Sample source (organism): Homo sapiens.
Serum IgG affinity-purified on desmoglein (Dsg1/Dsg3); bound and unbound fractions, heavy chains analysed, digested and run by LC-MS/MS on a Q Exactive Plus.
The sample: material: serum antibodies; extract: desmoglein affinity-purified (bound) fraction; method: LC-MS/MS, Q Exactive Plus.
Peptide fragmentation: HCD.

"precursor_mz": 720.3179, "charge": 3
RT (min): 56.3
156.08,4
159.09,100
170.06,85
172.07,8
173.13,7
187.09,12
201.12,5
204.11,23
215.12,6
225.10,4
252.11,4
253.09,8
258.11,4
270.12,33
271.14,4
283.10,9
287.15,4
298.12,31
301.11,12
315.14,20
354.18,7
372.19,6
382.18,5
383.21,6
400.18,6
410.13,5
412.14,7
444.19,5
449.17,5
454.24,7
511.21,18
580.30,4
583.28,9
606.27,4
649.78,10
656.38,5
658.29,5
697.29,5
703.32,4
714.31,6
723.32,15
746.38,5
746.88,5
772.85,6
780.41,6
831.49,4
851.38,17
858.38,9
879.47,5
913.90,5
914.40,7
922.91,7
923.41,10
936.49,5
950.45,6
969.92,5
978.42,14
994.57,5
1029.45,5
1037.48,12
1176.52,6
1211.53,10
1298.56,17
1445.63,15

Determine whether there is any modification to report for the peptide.
Yes: deamidation on Q3 and carbamidomethylation on C9.

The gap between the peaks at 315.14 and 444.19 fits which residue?
Between the peaks lies a gap of 129.05, matching glutamine (Q) with deamidation, for which the residue mass is 129.04.

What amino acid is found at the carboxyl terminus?
Asparagine, i.e. N.

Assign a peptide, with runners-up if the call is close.
WQQ(deam)GNIFSC(cam)SVMHEALHN (90%); else WQQGN(deam)IFSC(cam)SVMHEALHN (5%)
The doubt is over which residue is modified.

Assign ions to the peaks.
159.09 is Imm-W, 172.07 is internal GN, 252.11 is y2-H2O, 253.09 is y2-NH3, 258.11 is internal QQ(deam), 270.12 is y2, 287.15 is a2, 298.12 is b2-NH3, 301.11 is internal Q(deam)GN, 315.14 is b2, 383.21 is y3, 444.19 is b3, 454.24 is y4, 583.28 is y5, 703.32 is y6-NH3, 714.31 is precursor-H2O³⁺, 772.85 is y13²⁺, 851.38 is y7, 858.38 is y15²⁺, 913.90 is y16-H2O²⁺, 914.40 is y16-NH3²⁺, 922.91 is y16²⁺, 923.41 is y16²⁺ 13C, 950.45 is y8, 978.42 is y17-NH3²⁺, 1037.48 is y9

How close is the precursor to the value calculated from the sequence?
Error -1.9 ppm vs. calculated m/z 720.3193.

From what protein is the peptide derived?
Immunoglobulin heavy constant gamma 3 (IGHG3, P01860), residues 347 to 364.

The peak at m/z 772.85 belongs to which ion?
The peak at m/z 772.85 is y13²⁺: the last 13 residues (IFSCSVMHEALHN), charge 2+.